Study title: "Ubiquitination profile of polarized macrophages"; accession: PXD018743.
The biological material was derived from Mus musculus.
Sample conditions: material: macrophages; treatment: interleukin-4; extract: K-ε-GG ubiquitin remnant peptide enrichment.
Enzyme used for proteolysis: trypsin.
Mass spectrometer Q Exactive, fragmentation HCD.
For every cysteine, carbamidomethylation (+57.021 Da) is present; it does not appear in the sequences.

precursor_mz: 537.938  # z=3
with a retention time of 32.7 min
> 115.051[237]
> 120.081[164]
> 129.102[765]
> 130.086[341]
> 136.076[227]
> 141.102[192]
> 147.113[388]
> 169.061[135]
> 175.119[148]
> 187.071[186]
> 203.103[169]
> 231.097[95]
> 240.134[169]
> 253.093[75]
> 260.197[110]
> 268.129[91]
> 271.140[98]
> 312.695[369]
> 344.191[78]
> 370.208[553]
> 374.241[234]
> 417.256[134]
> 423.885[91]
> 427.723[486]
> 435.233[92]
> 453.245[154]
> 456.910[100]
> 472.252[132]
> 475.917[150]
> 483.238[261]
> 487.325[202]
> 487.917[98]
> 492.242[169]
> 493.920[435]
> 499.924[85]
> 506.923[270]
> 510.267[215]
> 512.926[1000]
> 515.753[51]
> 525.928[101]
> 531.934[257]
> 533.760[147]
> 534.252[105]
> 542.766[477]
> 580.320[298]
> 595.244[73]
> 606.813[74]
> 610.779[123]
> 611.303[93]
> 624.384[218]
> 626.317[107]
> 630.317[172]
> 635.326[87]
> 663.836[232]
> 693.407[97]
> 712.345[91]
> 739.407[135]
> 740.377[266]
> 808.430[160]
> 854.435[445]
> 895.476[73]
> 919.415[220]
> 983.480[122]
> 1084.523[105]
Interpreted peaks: 580.320: y3, 483.238: y7-17^2+, 531.934: precursor-18^3+, 136.076: imm. Y, 919.415: b9, 630.317: b6, 808.430: y5, 175.119: y1, 417.256: y2, 472.252: b4, 693.407: y4, 895.476: y6
Proposed sequence: RDSLTGSSDLYK[GG]R [strong]
Mods: a diglycine remnant of ubiquitin on K12; Molecular formula: C66H110N22O25; Cleavages seen: 8 of 12; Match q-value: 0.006; Neutral mass: 1610.792 Da; Order not shown by the fragments: R1-L4, T5-G6